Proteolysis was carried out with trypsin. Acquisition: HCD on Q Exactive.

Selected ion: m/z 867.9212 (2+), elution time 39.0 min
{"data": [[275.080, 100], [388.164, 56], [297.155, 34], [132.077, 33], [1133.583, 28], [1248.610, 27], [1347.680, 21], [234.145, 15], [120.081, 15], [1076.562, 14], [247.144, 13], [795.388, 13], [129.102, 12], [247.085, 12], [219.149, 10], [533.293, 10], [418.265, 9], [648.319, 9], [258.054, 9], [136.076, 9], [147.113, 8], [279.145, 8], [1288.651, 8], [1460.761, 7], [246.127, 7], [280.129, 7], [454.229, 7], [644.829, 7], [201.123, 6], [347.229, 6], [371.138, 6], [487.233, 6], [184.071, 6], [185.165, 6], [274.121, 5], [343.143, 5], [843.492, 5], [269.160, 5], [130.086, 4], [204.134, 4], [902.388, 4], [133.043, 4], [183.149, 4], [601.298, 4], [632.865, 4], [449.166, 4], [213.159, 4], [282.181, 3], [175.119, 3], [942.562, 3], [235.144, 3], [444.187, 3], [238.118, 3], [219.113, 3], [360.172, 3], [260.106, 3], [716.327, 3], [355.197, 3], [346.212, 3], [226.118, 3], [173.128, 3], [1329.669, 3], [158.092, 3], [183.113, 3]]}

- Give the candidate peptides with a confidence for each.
  NC[+57.0215]IVDGPLAFDN[+0.9840]AISK, 99%

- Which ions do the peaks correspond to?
  147.11 (y1), 234.15 (y2), 347.23 (y3), 418.27 (y4), 533.29 (y5), 648.32 (y6), 795.39 (y7), 1076.56 (y10), 1133.58 (y11), 1248.61 (y12), 1347.68 (y13), 1460.76 (y14), 275.08 (b2), 388.16 (b3), 487.23 (b4), 129.10 (y1-H2O), 130.09 (y1-NH3), 1329.67 (y13-H2O), 258.05 (b2-NH3), 371.14 (b3-NH3), 247.09 (a2), 360.17 (a3), 173.13 (int. IS-CO), 183.11 (int. IS-H2O), 185.17 (int. IV-CO), 201.12 (int. IS), 213.16 (int. IV), 219.11 (int. AF), 246.13 (int. C[+57.0215]I-CO), 274.12 (int. C[+57.0215]I), 282.18 (int. PLA), 449.17 (int. AFDN[+0.9840]), 120.08 (imm. F), 133.04 (imm. C(cam))

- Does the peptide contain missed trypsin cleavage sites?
  None.